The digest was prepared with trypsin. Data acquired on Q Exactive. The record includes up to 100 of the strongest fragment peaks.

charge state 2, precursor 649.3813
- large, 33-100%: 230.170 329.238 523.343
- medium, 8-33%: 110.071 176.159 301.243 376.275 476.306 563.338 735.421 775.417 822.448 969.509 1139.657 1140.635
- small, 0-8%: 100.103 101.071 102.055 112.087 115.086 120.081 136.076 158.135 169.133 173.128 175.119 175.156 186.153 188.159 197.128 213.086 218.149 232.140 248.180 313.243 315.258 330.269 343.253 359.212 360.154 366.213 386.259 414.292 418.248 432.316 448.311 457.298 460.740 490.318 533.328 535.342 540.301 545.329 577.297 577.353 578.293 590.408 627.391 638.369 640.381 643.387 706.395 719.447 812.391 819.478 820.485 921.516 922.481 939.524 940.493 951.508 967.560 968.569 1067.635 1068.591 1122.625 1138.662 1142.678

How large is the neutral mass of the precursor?
The m/z less the proton mass (1.00728), all multiplied by 2, is 1296.748 Da.

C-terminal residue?
K = lysine.

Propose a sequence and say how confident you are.
  [+229.1629]-VFSPDFK[+229.1629] (very high)

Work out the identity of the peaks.
376.275 -> y1 | 523.343 -> y2 | 638.369 -> y3 | 735.421 -> y4 | 822.448 -> y5 | 329.238 -> b1 | 476.306 -> b2 | 563.338 -> b3 | 775.417 -> b5 | 922.481 -> b6 | 359.212 -> y4-H2O++ | 951.508 -> y6-H2O | 545.329 -> b3-H2O | 301.243 -> a1 | 448.311 -> a2 | 535.342 -> a3 | 213.086 -> internal-PD | 360.154 -> internal-PDF | 120.081 -> imm. F | 230.170 -> intact tag

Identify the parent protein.
Phosphatidylinositol 3,4,5-trisphosphate 3-phosphatase and dual-specificity protein phosphatase PTEN (NEMVEDRAFT_v1g131389, A7STQ6), residues 327 to 333.

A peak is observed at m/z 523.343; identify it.
The ion y2 accounts for m/z 523.343: the last 2 residues (FK), charge 1+.